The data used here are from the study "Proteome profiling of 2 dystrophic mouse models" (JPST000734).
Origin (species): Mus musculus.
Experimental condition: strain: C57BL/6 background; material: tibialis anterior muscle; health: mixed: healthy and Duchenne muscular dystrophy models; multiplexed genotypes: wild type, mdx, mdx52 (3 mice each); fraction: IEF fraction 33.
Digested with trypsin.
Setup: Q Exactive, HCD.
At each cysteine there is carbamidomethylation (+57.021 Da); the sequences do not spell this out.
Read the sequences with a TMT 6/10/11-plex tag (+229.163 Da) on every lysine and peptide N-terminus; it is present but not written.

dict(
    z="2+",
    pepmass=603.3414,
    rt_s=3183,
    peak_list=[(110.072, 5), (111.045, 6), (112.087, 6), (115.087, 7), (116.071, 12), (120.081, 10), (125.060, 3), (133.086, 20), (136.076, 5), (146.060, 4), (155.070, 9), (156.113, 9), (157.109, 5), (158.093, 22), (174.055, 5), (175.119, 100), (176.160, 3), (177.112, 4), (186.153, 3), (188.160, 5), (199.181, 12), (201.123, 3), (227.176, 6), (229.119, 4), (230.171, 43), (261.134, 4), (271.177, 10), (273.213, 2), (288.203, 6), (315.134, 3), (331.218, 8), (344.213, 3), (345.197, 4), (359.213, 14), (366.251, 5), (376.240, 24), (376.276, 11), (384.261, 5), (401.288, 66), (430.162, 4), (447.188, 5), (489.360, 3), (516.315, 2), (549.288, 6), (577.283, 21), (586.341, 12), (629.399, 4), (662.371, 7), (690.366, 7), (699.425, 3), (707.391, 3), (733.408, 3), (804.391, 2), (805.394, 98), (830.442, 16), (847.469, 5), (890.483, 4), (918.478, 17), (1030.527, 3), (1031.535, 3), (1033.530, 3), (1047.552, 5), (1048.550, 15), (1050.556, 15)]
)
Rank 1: EW(diox)LDLLR
Confidence: 90%
Not ruled out: none found
Chemical formula: C52[13C]4H89N12[15N]O16; Share of listed intensity explained: 68%; Backbone bonds with an ion: 6 of 6; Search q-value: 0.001; Protein's organism: Mus musculus; Measured neutral mass: 1204.668 Da; Order taken from the database: none
Peaks accounted for: 175.119 is y1; 805.394 is b4; 401.288 is y3; 230.171 is intact tag; 158.093 is y1-NH3; 577.283 is b2; 918.478 is b5; 830.442 is y6-NH3; 359.213 is b1; 199.181 is int(LL-CO); 271.177 is y2-NH3; 331.218 is a1; 690.366 is b3; 662.371 is a3; 549.288 is a2; 112.087 is Imm-R-NH3; 227.176 is int(LL); 288.203 is y2; 384.261 is y3-NH3; 447.188 is int(W(diox)LD); 157.109 is y1-H2O; 847.469 is y6; 890.483 is a5; 629.399 is y5; 229.119 is int(LD); 201.123 is int(LD-CO); 516.315 is y4